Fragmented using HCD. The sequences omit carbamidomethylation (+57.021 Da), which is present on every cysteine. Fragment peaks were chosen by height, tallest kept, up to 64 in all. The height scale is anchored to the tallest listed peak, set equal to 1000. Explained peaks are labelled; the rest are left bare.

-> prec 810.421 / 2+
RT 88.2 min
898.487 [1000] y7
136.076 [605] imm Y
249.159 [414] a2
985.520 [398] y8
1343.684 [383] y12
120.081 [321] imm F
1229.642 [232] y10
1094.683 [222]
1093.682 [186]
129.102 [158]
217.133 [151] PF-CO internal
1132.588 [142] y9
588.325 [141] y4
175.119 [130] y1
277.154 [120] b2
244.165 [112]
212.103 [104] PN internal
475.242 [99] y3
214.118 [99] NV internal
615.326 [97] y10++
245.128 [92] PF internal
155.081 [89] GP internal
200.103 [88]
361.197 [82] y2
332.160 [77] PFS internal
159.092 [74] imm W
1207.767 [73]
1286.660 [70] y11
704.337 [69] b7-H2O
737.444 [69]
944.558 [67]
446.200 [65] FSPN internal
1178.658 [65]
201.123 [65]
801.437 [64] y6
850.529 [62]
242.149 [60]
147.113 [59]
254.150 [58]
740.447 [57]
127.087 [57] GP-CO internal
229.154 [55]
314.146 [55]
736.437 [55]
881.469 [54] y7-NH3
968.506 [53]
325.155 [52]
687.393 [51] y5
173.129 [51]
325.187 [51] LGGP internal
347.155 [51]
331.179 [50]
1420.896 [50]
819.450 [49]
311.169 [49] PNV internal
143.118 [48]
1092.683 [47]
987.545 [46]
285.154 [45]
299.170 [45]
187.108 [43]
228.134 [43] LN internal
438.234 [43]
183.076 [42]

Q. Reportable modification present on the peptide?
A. Negative.

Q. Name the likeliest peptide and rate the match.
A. {"YLGGPFSPNVLNWR": "99%"}